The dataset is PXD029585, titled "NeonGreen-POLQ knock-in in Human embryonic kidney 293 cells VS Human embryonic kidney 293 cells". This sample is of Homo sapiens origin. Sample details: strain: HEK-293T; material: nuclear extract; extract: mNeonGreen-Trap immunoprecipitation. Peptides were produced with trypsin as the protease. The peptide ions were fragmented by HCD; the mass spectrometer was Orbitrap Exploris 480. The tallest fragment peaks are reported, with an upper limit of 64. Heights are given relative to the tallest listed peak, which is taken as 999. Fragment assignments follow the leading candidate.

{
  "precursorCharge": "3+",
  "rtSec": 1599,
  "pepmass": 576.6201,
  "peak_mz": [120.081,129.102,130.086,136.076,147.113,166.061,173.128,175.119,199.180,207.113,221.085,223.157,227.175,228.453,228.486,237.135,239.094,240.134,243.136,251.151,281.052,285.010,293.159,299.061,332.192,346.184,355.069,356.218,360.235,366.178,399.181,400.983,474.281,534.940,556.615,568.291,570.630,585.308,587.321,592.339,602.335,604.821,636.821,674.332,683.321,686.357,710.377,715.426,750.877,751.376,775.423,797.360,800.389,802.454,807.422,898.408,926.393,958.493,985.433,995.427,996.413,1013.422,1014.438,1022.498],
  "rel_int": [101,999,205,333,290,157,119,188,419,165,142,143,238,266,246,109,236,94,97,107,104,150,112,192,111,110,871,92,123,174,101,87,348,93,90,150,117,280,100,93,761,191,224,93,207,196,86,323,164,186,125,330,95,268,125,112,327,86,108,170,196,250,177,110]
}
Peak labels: [(147.11, "y(1) +K"), (360.24, "y(3) +GR"), (474.28, "y(4) +N"), (602.34, "y(5) +Q"), (715.43, "y(6) +L"), (802.45, "y(7) +S"), (683.32, "b(5)"), (797.36, "b(6) +N"), (399.18, "b(6)++"), (926.39, "b(7) +E"), (1013.42, "b(8) +S"), (129.10, "y(1)-H2O"), (130.09, "y(1)-NH3"), (585.31, "y(5)-NH3"), (293.16, "y(5)-NH3++"), (995.43, "b(8)-H2O"), (996.41, "b(8)-NH3"), (207.11, "a(2)"), (898.41, "a(7)"), (985.43, "a(8)"), (120.08, "F immonium"), (136.08, "Y immonium")]
Best candidate: SFRYENESLQNGRK
Confidence in the match: 99%
Alternative assignments: n/a
Modifications: none | Elemental formula: C73H114N24O25 | Precursor mass error: -0.1 ppm | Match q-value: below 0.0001 | Taxon: Homo sapiens